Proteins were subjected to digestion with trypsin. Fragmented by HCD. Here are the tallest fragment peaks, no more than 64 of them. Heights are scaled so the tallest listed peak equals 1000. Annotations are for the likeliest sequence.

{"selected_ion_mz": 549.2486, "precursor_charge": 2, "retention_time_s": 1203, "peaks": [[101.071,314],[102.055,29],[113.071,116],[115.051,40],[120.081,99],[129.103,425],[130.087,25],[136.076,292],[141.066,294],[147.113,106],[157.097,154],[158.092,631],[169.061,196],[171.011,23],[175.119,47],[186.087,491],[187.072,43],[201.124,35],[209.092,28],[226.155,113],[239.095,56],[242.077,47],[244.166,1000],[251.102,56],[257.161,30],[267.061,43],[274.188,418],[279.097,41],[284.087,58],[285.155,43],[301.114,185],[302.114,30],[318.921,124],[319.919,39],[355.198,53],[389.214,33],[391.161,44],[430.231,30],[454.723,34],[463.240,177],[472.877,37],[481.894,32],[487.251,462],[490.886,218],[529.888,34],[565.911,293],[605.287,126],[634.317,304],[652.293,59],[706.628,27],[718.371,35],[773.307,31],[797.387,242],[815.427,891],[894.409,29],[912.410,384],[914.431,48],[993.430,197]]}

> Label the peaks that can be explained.
147.113 (y1), 244.166 (y2), 430.231 (y4), 487.251 (y5), 634.317 (y6), 797.387 (y7), 912.410 (y8), 186.087 (b2), 301.114 (b3), 129.103 (y1-H2O), 130.087 (y1-NH3), 226.155 (y2-H2O), 355.198 (y3-H2O), 169.061 (b2-NH3), 284.087 (b3-NH3), 158.092 (a2), 115.051 (int. GG), 187.072 (int. AD), 251.102 (int. DY-CO), 279.097 (int. DY), 391.161 (int. FGGE), 102.055 (Imm-E), 120.081 (Imm-F), 136.076 (Imm-Y)

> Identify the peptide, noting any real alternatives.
{"NADYFGGEPK": "99%"}

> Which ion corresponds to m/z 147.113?
m/z 147.113 corresponds to y1, i.e. the last residue (K), charge 1+.

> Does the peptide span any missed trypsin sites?
None present.